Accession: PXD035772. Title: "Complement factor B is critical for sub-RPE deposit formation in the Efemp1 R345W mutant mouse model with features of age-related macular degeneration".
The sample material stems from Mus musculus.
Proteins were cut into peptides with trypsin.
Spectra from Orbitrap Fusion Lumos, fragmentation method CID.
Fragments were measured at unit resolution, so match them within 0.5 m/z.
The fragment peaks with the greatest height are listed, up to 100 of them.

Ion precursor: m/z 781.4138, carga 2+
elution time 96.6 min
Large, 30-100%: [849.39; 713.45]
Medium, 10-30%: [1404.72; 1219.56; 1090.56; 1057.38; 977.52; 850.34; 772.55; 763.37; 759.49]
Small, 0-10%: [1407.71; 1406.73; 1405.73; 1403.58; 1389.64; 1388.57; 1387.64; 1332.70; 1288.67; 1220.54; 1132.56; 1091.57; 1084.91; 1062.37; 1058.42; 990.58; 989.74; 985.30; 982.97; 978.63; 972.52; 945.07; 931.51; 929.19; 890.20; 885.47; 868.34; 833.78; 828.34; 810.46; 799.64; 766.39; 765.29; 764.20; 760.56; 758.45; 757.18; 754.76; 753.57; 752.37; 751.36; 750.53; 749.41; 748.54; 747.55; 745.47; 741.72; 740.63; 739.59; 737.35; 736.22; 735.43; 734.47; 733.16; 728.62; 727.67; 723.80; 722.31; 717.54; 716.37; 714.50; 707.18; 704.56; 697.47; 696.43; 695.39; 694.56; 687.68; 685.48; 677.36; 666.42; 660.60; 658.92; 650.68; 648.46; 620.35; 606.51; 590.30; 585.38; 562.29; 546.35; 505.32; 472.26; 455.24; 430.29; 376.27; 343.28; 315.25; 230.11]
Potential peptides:
  [+229.1629]-ISC[+57.0215]SGN[+0.9840]QLPTVR, 0.99
PTMs: a TMT 6/10/11-plex tag on the N-terminus, carbamidomethylation on C3 and deamidation on N6; Molecular formula: C62[13C]4H113N18[15N]O22S; Error: -0.2 ppm; Share of listed intensity explained: 59%; Bond coverage: 10 of 11; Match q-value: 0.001; Protein match: Collagen alpha-3(VI) chain (Col6a3, E9PWQ3); Residues: 1872-1883; Protein's organism: Mus musculus; Neutral mass: 1560.813 Da; Stretches of unproven order: P9-T10
Fragment ions: a_1 315.25, b_1 343.28, b_2 430.29, y_4-NH3 455.24, y_4 472.26, a_3 562.29, y_5 585.38, b_3 590.30, b_4 677.36, y_6-H2O 695.39, y_6 713.45, y_6 13C 714.50, b_5-H2O 716.37, b_5 734.47, b_5 13C 735.43, p-H2O++ 772.55, y_7-H2O 810.46, b_6 849.39, b_6 13C 850.34, y_8 885.47, y_9 972.52, b_7 977.52, b_7 13C 978.63, b_8 1090.56, b_8 13C 1091.57, y_10 1132.56, y_11 1219.56, y_11 13C 1220.54, b_10 1288.67, b_11 1387.64, b_11 13C 1388.57